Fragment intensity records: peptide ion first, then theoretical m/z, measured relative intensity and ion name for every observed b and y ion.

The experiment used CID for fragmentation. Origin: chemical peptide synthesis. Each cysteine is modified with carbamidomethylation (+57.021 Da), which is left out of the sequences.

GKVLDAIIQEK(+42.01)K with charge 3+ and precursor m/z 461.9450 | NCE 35
147.11	3	y1
186.12	10	b2
285.19	1	b3
287.66	20	y4++
292.67	1	b6++
317.22	8	y2
344.21	65	y5++
349.22	27	b7++
398.28	8	b4
400.75	7	y6++
405.76	58	b8++
436.27	5	y7++
446.26	40	y3
469.79	5	b9++
493.78	7	y8++
513.30	10	b5
534.31	9	b10++
550.32	12	y9++
574.32	100	y4
584.34	23	b6
599.86	10	y10++
619.36	13	b11++
687.40	44	y5
697.42	78	b7
810.51	11	b8

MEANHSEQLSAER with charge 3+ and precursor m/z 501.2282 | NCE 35
175.12	5	y1
188.10	5	y3++
261.09	20	b2
288.16	4	y5++
304.16	5	y2
332.13	3	b3
335.63	1	b6++
352.19	3	y6++
375.20	20	y3
400.16	9	b7++
416.71	2	y7++
460.23	4	y8++
462.23	63	y4
464.18	28	b8++
520.73	14	b9++
528.76	4	y9++
564.24	11	b10++
575.31	29	y5
583.23	3	b5
585.78	8	y10++
599.76	2	b11++
621.30	100	y11++
664.28	7	b12++
670.26	2	b6
685.82	74	y12++
703.37	9	y6
799.30	6	b7
832.42	5	y7
919.45	1	y8
927.36	7	b8
1040.45	1	b9

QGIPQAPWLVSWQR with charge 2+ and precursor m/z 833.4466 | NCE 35
299.17	9	b3
303.18	1	y2
396.22	1	b4
489.26	3	y3
524.28	2	b5
571.81	1	y9++
576.29	24	y4
595.32	6	b6
675.36	9	y5
684.36	100	y11++
692.37	2	b7
740.91	4	y12++
769.42	4	y13++
788.44	7	y6
974.52	5	y7
991.54	2	b9
1071.57	39	y8
1090.60	7	b10
1142.61	10	y9
1177.64	2	b11
1270.67	1	y10
1367.72	36	y11
1491.77	1	b13

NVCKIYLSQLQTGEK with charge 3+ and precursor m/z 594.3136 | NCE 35
214.12	6	b2
276.16	1	y2
333.18	5	y3
338.19	2	y6++
374.15	2	b3
389.70	4	b6++
402.22	4	y7++
434.22	14	y4
445.73	9	y8++
446.24	13	b7++
489.76	9	b8++
502.24	7	b4
553.79	25	b9++
562.28	29	y5
583.81	3	y10++
610.33	17	b10++
615.33	4	b5
674.36	11	b11++
675.37	30	y6
704.40	3	y12++
724.88	6	b12++
753.39	3	b13++
778.39	8	b6
784.41	100	y13++
803.43	13	y7
817.91	17	b14++
833.95	1	y14++
890.46	17	y8
891.48	15	b7
978.51	3	b8
1003.54	3	y9
1106.57	3	b9

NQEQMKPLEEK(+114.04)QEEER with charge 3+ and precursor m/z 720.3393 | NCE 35
243.11	13	b2
304.16	16	y2
372.15	11	b3
433.20	11	y3
466.73	13	y6++
485.24	1	b8++
500.21	7	b4
531.25	6	y7++
549.77	1	b9++
562.25	18	y4
595.77	10	y8++
614.29	9	b10++
631.25	15	b5
652.31	2	y9++
690.31	31	y5
700.84	66	y10++
735.36	5	b11++
759.35	5	b6
764.88	28	y11++
799.39	7	b12++
830.40	50	y12++
856.40	3	b7
863.91	7	b13++
894.43	47	y13++
928.43	9	b14++
932.44	11	y6
958.95	100	y14++
969.48	6	b8
992.95	6	b15++
1022.98	2	y15++
1061.49	6	y7
1098.52	9	b9
1190.53	3	y8
1227.57	6	b10
1400.67	6	y10

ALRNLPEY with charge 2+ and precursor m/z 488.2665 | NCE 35
182.08	23	y1
185.13	1	b2
228.14	2	b4++
311.12	1	y2
333.21	15	b6++
341.23	3	b3
397.73	42	b7++
408.18	90	y3
455.27	2	b4
568.36	100	b5
665.41	3	b6
791.40	5	y6
794.45	54	b7

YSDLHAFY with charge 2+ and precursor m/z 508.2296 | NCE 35
182.08	52	y1
251.10	16	b2
269.13	12	y4++
329.15	11	y2
344.16	2	b6++
366.13	5	b3
383.18	3	y6++
400.19	3	y3
417.69	32	b7++
426.70	8	y7++
537.25	5	y4
616.27	9	b5
650.33	5	y5
687.31	11	b6
765.36	35	y6
834.38	100	b7
852.39	17	y7

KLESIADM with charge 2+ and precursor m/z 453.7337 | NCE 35
150.06	29	y1
229.63	2	b4++
242.19	4	b2
265.09	51	y2
321.69	1	b6++
336.12	29	y3
371.23	30	b3
379.21	12	b7++
536.24	25	y5
571.34	60	b5
642.38	76	b6
665.28	7	y6
757.41	100	b7

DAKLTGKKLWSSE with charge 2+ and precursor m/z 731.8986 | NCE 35
235.09	3	y2
315.17	7	b3
322.12	4	y3
428.25	31	b4
478.30	3	b9++
508.20	9	y4
518.28	2	y9++
529.30	15	b5
571.34	33	b10++
574.82	13	y10++
586.32	5	b6
614.86	41	b11++
621.29	7	y5
638.87	39	y11++
658.37	38	b12++
674.39	100	y12++
714.41	44	b7
749.38	18	y6
842.51	15	b8
877.48	8	y7
934.50	43	y8
955.59	24	b9
1035.55	70	y9
1141.67	19	b10
1148.63	37	y10
1228.70	2	b11

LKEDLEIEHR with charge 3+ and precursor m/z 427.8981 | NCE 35
156.59	3	y2++
175.12	6	y1
221.11	1	y3++
242.19	8	b2
243.63	6	b4++
277.66	21	y4++
300.17	1	b5++
312.18	23	y2
342.18	5	y5++
364.69	5	b6++
371.23	2	b3
398.72	28	y6++
441.22	35	y3
456.23	5	y7++
486.26	12	b4
520.75	100	y8++
554.30	30	y4
584.80	20	y9++
599.34	7	b5
683.35	5	y5
728.38	20	b6
796.43	1	y6
841.47	3	b7
970.51	2	b8